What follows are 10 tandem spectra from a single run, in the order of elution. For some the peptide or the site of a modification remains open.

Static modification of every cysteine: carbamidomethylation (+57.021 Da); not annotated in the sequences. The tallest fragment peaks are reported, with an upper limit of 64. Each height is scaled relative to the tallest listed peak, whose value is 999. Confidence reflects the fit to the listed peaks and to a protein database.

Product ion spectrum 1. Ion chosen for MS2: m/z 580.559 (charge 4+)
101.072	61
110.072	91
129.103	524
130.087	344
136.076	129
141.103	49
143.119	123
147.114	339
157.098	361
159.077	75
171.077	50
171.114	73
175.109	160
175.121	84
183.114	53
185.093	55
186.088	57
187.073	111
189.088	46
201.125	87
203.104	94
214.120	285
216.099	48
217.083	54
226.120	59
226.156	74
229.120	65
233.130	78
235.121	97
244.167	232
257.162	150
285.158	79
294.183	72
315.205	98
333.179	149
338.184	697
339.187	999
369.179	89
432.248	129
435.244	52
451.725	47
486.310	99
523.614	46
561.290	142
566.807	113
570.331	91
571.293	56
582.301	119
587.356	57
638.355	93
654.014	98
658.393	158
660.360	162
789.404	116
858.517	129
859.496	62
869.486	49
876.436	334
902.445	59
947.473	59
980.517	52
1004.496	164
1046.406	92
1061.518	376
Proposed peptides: {"TTGVN(+0.98)GSTNKPKPPTQAPPEAPK with an M+1 precursor": "75%", "TTGVNGSTN(+0.98)KPKPPTQAPPEAPK with an M+1 precursor": "15%"}
Source protein: Uncharacterized protein (TCB3, A0A1D8PCX0); Protein's organism: Candida albicans
Fragment matches, taking the likeliest candidate: 147.114 = y1, 244.167 = y2, 315.205 = y3, 638.355 = y6, 566.807 = y11^2, 980.517 = y19^2, 654.014 = y19^3, 203.104 = b2, 129.103 = y1-18, 130.087 = y1-17, 226.156 = y2-18, 185.093 = b2-18, 175.109 = a2, 101.072 = immonium Q

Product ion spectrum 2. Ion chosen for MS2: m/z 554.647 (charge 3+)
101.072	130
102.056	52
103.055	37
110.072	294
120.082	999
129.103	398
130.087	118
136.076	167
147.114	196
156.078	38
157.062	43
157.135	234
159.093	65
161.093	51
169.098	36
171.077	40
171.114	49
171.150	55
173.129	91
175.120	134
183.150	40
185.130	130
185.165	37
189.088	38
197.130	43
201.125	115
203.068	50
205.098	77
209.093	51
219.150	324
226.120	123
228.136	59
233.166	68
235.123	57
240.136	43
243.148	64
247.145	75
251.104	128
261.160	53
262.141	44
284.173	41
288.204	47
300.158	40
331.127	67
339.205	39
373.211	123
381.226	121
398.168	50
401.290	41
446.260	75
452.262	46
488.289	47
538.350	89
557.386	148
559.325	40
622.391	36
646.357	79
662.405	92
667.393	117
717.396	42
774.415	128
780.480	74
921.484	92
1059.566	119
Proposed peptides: {"FVINKPANDPLAPHK with an M+1 precursor": "98%"}
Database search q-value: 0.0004
Fragment matches: 147.114 = y1, 284.173 = y2, 381.226 = y3, 452.262 = y4, 662.405 = y6, 1059.566 = y10, 247.145 = b2, 129.103 = y1-18, 130.087 = y1-17, 219.150 = a2, 398.168 = int PAND, 110.072 = immonium H, 120.082 = immonium F

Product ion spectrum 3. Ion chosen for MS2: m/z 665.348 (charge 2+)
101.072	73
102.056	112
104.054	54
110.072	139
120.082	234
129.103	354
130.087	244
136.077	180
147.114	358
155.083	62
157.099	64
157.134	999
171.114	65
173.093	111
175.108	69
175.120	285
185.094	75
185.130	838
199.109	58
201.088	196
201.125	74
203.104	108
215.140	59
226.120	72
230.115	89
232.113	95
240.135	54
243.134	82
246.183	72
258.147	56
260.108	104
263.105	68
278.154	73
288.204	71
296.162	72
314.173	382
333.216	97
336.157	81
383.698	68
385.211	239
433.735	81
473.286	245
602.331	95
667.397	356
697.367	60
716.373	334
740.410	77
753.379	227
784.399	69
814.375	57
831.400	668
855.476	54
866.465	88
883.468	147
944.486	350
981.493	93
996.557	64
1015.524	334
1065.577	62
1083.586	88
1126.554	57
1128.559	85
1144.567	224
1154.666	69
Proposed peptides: {"ALEAIDNEGQLR with an M+1 precursor": "99%"}
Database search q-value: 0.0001; Source protein: Pumilio homology domain family member 3 (PUF3, A0A1D8PMA5); Protein's organism: Candida albicans
Fragment matches: 175.120 = y1, 288.204 = y2, 473.286 = y4, 602.331 = y5, 716.373 = y6, 831.400 = y7, 944.486 = y8, 1015.524 = y9, 1144.567 = y10, 185.130 = b2, 314.173 = b3, 385.211 = b4, 814.375 = y7-17, 1126.554 = y10-18, 296.162 = b3-18, 157.134 = a2, 173.093 = int EA-28, 201.088 = int EA, 215.140 = int LE-28, 243.134 = int LE, 101.072 = immonium Q, 102.056 = immonium E

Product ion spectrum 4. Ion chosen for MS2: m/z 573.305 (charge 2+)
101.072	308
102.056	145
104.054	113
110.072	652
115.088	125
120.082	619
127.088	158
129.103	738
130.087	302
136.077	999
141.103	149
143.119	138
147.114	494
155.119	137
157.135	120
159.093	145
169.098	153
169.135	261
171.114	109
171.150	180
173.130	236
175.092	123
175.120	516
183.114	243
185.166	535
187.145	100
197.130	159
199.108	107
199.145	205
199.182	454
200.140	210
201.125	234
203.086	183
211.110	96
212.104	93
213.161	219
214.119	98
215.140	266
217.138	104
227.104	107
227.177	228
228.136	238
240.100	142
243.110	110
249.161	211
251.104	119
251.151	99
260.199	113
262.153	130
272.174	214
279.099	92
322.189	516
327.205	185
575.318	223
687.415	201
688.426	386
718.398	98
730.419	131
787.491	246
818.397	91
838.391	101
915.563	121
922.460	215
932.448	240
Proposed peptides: unidentified

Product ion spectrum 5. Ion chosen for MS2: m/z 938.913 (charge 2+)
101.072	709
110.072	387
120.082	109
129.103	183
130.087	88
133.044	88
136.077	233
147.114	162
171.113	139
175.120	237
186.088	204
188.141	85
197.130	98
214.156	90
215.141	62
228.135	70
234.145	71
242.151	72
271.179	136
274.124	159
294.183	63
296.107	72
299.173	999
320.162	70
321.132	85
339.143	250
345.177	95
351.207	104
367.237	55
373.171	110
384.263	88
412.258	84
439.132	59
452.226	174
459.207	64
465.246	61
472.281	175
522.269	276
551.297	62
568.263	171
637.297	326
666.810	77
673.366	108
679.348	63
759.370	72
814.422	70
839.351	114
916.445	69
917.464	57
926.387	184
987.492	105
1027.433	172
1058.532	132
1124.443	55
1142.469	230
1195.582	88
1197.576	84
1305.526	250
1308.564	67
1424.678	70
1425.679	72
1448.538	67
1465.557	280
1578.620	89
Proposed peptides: {"LGQICYDTSSDN(+0.98)GNGFK": "99%"}
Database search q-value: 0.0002; Source protein: AAA family ATPase (AFG3, Q5AJC2); Protein's organism: Candida albicans
Fragment matches: 147.114 = y1, 294.183 = y2, 351.207 = y3, 465.246 = y4, 522.269 = y5, 637.297 = y6, 839.351 = y8, 926.387 = y9, 1027.433 = y10, 1142.469 = y11, 1305.526 = y12, 1465.557 = y13, 171.113 = b2, 299.173 = b3, 412.258 = b4, 129.103 = y1-18, 130.087 = y1-17, 1124.443 = y11-18, 1448.538 = y13-17, 271.179 = a3, 384.263 = a4, 186.088 = int GQ, 214.156 = int QI-28, 242.151 = int QI, 274.124 = int IC, 439.132 = int CYD, 459.207 = int GQIC, 101.072 = immonium Q, 120.082 = immonium F, 133.044 = immonium C(cam), 136.077 = immonium Y

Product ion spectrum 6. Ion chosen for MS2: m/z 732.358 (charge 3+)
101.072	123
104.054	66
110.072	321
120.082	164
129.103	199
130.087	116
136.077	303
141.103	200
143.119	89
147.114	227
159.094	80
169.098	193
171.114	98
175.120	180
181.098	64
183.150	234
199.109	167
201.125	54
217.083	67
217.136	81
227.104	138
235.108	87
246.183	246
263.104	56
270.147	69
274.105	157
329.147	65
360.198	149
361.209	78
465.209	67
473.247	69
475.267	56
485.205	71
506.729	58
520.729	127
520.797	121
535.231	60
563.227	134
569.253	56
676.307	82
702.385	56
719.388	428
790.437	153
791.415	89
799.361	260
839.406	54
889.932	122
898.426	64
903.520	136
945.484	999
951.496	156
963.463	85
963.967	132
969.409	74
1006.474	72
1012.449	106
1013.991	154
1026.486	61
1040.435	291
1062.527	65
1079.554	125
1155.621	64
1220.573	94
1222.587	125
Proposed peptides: unknown

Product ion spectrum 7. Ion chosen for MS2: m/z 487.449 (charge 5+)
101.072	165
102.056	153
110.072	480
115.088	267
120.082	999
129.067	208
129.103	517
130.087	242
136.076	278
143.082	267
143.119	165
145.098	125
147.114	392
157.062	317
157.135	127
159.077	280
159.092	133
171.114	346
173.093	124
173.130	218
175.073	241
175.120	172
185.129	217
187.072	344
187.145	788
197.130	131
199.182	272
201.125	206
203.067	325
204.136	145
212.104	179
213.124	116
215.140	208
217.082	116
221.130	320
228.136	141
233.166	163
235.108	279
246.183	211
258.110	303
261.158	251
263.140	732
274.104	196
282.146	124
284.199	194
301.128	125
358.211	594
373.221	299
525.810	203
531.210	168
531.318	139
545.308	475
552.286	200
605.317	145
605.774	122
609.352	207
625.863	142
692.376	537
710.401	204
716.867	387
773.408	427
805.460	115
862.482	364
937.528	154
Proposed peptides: {"SDAADAAATILSELHDEKVHPNK with an M+1 precursor": "90%"}
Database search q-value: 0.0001; Source protein: HotDog ACOT-type domain-containing protein (CAALFM_C404160WA, Q5A5V8); Protein's organism: Candida albicans
Fragment matches: 147.114 = y1, 261.158 = y2, 358.211 = y3, 552.286 = y9^2, 716.867 = y12^2, 773.408 = y13^2, 203.067 = b2, 274.104 = b3, 531.210 = b6, 129.103 = y1-18, 130.087 = y1-17, 175.073 = a2, 258.110 = int DAA, 102.056 = immonium E, 110.072 = immonium H

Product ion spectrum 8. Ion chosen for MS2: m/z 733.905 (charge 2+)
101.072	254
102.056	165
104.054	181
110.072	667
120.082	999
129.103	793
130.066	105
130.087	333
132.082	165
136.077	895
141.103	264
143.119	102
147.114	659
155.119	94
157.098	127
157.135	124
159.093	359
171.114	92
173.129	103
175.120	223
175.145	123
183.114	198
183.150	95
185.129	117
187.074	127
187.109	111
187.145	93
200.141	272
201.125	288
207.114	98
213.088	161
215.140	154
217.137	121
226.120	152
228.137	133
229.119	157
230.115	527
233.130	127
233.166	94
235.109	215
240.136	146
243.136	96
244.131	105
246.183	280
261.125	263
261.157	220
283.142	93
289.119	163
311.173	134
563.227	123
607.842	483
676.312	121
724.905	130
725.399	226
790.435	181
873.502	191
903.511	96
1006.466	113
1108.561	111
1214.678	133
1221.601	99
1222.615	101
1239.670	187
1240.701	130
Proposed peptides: unknown

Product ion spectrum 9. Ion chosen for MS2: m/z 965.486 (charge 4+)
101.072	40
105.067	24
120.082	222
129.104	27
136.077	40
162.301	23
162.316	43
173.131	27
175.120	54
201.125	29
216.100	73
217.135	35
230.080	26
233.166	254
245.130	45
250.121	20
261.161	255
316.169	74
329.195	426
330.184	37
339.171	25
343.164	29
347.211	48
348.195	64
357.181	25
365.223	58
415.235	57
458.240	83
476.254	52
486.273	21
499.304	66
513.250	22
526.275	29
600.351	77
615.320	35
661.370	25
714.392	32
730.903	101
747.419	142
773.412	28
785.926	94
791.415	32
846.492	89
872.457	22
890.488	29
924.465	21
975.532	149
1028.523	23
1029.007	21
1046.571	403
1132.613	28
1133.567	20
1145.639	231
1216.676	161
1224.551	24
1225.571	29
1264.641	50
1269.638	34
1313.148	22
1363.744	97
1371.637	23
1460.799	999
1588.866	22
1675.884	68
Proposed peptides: none found

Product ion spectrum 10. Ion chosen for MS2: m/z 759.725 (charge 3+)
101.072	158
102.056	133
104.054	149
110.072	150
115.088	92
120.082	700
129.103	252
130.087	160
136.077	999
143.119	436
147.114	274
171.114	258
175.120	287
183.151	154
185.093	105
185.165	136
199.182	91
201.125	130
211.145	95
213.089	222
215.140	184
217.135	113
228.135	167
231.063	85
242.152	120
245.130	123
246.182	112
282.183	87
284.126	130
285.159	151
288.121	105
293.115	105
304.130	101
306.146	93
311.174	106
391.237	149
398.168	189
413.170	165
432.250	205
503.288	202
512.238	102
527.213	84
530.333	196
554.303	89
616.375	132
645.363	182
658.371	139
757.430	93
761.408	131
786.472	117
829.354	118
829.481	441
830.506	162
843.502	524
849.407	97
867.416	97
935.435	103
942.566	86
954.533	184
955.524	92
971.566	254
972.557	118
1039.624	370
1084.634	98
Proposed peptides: {"ASYEELFPDANPLALDLLER with an M+1 precursor": "90%"}
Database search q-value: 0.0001; Source protein: Mitogen-activated protein kinase MKC1 (MKC1, Q5AAG6); Protein's organism: Candida albicans
Fragment matches: 175.120 = y1, 530.333 = y4, 645.363 = y5, 829.481 = y7, 942.566 = y8, 1039.624 = y9, 304.130 = b3-18, 282.183 = int PLA, 284.126 = int PDA, 398.168 = int PDAN, 102.056 = immonium E, 120.082 = immonium F, 136.077 = immonium Y

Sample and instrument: The sample analysed here came from Candida albicans. Proteolysis was carried out with trypsin. Acquired on LTQ Orbitrap Elite with HCD.